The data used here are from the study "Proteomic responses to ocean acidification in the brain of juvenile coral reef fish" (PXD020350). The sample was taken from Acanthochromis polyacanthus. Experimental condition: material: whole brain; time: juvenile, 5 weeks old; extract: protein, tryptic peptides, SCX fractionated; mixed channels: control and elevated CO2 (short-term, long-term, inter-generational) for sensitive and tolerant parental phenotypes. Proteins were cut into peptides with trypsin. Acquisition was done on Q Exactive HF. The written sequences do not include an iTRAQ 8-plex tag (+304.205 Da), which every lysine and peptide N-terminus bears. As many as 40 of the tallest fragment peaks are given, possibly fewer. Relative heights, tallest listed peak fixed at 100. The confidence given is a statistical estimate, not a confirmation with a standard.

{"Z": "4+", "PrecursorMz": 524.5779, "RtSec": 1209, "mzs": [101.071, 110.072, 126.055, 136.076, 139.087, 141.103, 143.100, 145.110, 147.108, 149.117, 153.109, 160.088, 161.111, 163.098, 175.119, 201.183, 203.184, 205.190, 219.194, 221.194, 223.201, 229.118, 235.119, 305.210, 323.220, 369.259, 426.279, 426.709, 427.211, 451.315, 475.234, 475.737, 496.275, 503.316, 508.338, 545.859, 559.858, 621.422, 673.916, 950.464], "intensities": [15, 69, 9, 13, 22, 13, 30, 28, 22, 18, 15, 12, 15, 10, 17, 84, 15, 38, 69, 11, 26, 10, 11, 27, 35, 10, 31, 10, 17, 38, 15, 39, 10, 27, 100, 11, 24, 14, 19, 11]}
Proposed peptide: KNPGLLDQIGK (99%)
Theoretical neutral mass: 2094.2929 Da | Mass error: -5.0 ppm | Share of listed intensity explained: 31% | Bonds covered: 8 of 10 | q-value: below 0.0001 | From protein: Myelin basic protein (A0A3Q1EK22) | Observed mass: 2094.282 Da | Order not fixed by the main ion series: P3-G4, L6-D7
Fragment annotation: Q immonium 101.071, whole tag 305.210, b_1²⁺ 369.259, b_2²⁺ 426.279, y_1 451.315, internal PGLLD 496.275, b_4²⁺ 503.316, y_2 508.338, b_5²⁺ 559.858, y_3 621.422, b_7²⁺ 673.916